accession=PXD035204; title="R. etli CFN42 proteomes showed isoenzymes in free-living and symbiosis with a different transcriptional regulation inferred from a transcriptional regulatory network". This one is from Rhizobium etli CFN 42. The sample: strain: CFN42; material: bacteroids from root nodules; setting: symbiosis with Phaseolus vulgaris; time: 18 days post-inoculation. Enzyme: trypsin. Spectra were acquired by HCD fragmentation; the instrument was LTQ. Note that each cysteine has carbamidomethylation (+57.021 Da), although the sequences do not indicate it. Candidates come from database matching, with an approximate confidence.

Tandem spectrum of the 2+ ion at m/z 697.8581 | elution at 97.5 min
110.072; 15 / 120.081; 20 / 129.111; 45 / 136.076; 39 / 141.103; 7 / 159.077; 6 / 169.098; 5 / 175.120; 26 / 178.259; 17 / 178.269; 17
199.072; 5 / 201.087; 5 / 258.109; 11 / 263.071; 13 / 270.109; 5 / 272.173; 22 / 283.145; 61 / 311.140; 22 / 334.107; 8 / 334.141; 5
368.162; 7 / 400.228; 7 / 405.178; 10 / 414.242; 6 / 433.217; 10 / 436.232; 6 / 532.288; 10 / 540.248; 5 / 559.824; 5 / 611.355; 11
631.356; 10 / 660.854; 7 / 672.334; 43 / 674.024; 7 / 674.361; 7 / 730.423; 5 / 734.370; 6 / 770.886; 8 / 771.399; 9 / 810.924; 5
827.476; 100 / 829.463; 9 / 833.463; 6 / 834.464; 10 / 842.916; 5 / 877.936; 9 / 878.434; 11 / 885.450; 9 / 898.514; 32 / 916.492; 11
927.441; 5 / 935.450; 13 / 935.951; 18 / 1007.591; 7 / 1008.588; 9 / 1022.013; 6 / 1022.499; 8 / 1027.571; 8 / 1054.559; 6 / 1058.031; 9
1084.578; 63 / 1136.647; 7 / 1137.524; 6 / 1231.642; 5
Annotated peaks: 175.120: y1 +R, 433.217: y4 +SGN, 532.288: y5 +V, 631.356: y6 +V, 730.423: y7 +V, 827.476: y8 +P, 414.242: y8++, 898.514: y9 +A, 1084.578: y11 +GE, 1231.642: y12 +F, 311.140: b2 +YF, 368.162: b3 +G, 283.145: a2, 141.103: int(AP-CO), 169.098: int(AP), 201.087: int(EA), 258.109: int(GEA), 334.141: int(FGE), 405.178: int(FGEA), 120.081: Imm-F, 136.076: Imm-Y
Shortlist:
* YFGEAPVVVSGNR - confident
Calculated monoisotopic mass: 1393.6990 Da; Matched intensity: 51%; Bonds covered: 10 of 12; Protein match: Hypothetical conserved protein (RHE_PF00198, Q2JZ97); Position in protein: 446-458; Observed mass: 1393.702 Da; Order not fixed by the main ion series: S10-N12